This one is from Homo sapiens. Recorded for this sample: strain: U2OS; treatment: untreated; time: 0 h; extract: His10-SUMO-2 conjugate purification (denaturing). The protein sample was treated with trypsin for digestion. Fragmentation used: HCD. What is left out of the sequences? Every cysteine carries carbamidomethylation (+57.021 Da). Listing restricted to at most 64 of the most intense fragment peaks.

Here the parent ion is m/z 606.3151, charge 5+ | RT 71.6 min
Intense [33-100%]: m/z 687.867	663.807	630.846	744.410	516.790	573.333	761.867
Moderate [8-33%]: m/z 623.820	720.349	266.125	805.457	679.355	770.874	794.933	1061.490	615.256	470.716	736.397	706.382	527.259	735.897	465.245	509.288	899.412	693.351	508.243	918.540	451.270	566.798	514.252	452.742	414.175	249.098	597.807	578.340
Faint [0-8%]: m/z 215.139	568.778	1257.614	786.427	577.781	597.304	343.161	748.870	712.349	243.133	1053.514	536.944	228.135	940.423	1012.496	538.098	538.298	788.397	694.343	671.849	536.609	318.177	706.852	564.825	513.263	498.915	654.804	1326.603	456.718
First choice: HQPDHPDLLTGDLTLNDIMTRVNAGRK (prob. 99%)
Chemical formula: C128H211N41O42S
Monoisotopic mass: 3026.5356 Da
Share of listed intensity explained: 69%
From protein: Nuclear factor related to kappa-B-binding protein (NFRKB, Q6P4R8)
Protein's organism: Homo sapiens
Order not fixed by the main ion series: H1-Q2, P3-D7, G11-D12, T20-K27
Ions assigned: 451.270 y8++, 516.790 y9++, 573.333 y10++, 630.846 y11++, 687.867 y12++, 744.410 y13++, 794.933 y14++, 266.125 b2+, 414.175 b7++, 940.423 b8+, 470.716 b8++, 1053.514 b9+, 527.259 b9++, 577.781 b10++, 1326.603 b12+, 663.807 b12++, 720.349 b13++, 770.874 b14++, 514.252 b14+++, 564.825 y10-NH3++, 679.355 y12-NH3++, 735.897 y13-NH3++, 786.427 y14-NH3++, 249.098 b2-NH3+, 568.778 b10-H2O++, 654.804 b12-H2O++, 761.867 b14-H2O++, 215.139 int LT, 228.135 int LN, 343.161 int LND, 736.397 y13-NH3++ iso1